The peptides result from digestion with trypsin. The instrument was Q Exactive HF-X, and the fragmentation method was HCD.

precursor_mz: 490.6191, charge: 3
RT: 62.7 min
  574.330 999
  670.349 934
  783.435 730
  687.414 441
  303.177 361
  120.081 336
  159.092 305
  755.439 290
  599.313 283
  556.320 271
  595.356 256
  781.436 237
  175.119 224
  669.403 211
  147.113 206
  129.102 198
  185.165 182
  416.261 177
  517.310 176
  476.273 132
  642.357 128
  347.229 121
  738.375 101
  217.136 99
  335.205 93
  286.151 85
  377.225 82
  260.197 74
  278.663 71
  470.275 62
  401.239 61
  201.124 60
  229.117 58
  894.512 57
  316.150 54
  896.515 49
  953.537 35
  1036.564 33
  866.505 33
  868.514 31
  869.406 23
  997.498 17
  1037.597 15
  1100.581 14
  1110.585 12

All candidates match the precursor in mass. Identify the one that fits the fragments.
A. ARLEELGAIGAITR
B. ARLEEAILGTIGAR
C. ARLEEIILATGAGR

(B)
Matched fragment ions of the b and y series: 5 for A, 12 for B and 4 for C.

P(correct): 0.99
Marked peaks: y1 at 175.12, y6-H2O 2+ at 278.66, y3-NH3 at 286.15, y3 at 303.18, y7-H2O 2+ at 335.21, y4 at 416.26, b4 at 470.28, y5 at 517.31, y6-H2O at 556.32, y6 at 574.33, b5 at 599.31, a6 at 642.36, y7-H2O at 669.40, b6 at 670.35, y7 at 687.41, a7 at 755.44, b7 at 783.44, b8 at 896.52, b9 at 953.54